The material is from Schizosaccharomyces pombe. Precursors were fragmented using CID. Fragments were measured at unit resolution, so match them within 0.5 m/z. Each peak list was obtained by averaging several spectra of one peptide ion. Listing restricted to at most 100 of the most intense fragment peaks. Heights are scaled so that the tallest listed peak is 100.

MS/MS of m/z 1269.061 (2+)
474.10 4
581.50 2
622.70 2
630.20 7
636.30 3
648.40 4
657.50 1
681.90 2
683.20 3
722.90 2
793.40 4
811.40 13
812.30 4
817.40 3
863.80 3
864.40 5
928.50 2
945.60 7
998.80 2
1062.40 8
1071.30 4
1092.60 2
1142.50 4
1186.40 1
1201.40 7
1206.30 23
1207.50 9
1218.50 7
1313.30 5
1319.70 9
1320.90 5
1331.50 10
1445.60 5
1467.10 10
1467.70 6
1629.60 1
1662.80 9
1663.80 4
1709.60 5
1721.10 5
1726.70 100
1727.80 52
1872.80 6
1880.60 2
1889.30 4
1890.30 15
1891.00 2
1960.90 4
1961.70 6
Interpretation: GLQDYAYPYFINFQC[Carbamidomethyl]EM[Oxidation]FSK
P(correct): 99%
Modified residues: carbamidomethylation on C15 and oxidation on M17
Elemental formula: C118H161N25O34S2
Calculated mass: 2536.1079 Da
Explained intensity: 66%
Organism: Schizosaccharomyces pombe
Order not shown by the fragments: G1-Y5, P8-F10, F13-Q14, E16-K20
Matched peaks: y5 657.50, y6 817.40, y8 1092.60, y9 1206.30, y10 1319.70, y13 1726.70, y15 1960.90, b6 648.40, b7 811.40, b10 1218.50, b11 1331.50, b12 1445.60, y7-NH3 928.50, y14-NH3 1872.80, b6-H2O 630.20, b7-H2O 793.40, b7 13C 812.30, y9 13C 1207.50, y13 13C 1727.80